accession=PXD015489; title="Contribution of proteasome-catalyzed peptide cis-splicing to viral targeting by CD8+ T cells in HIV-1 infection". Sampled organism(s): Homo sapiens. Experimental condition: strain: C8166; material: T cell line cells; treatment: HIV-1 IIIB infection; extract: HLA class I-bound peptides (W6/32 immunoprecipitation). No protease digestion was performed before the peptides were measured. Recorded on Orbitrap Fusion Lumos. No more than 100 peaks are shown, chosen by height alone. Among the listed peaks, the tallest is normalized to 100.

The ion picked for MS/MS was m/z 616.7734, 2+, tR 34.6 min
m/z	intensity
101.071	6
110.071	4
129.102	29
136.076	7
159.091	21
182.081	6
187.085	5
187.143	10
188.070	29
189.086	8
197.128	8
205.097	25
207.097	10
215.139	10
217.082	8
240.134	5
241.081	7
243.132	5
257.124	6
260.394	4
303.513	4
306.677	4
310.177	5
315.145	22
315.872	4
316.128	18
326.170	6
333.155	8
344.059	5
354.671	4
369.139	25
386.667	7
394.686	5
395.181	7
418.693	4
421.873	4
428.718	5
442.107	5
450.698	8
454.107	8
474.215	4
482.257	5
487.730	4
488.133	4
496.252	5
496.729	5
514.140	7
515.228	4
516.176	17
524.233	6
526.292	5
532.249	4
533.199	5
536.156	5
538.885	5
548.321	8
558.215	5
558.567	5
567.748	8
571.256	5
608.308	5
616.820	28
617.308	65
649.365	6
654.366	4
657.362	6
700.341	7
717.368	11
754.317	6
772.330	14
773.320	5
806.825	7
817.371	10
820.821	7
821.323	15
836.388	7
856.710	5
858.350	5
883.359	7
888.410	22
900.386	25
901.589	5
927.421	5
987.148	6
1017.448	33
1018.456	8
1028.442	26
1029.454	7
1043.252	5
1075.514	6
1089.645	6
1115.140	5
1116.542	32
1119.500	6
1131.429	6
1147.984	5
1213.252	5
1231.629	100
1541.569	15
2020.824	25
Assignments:
y1 205.097
y2 333.155
y5 717.368
y7^2 496.729
b2 241.081
b3 369.139
b4 516.176
b6 772.330
b6^2 386.667
b7 900.386
b7^2 450.698
b8 1028.442
y1-H2O 187.085
y2-H2O 315.145
y2-NH3 316.128
y5-NH3 700.341
b6-H2O 754.317
b7-CH4SO 836.388
b7-NH3 883.359
QM[Oxidation]KQ internal 532.249
Q immonium 101.071
W immonium 159.091
b8 isotope 1029.454
Peptide call: [Gln->pyro-Glu]-QEQM[Oxidation]KQQQW
Chance of being right: 99%
PTMs: cyclisation to pyroglutamate on the N-terminus and oxidation on M4
Calculated mass: 1231.5292 Da
Precursor mass error: +2.5 ppm
Cleavages seen: 6 of 8
Stretches of unproven order: Q1-E2, K5-Q6